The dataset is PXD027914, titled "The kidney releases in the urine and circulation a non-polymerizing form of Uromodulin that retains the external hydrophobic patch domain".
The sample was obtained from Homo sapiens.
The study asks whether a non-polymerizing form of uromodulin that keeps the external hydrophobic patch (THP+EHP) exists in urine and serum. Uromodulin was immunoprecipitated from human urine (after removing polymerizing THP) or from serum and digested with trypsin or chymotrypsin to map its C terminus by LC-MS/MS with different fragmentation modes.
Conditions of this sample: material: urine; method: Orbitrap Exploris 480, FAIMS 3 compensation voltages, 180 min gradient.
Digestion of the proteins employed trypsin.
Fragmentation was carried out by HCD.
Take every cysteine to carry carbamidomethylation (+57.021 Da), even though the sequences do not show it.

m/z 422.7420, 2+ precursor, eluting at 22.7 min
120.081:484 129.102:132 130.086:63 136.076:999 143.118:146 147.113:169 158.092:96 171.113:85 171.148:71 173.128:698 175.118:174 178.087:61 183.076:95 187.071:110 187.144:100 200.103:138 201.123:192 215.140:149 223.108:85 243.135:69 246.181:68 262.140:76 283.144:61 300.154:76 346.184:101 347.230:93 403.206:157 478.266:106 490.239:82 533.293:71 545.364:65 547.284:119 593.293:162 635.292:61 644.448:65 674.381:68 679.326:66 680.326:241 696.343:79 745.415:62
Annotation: 147.113 = y1; 143.118 = a2; 129.102 = y1-H2O; 171.113 = b2; 262.140 = y2; 300.154 = b3; 674.381 = y6; 130.086 = y1-NH3; 745.415 = y7
Assignment: VAEVALDK (confidence 0.75)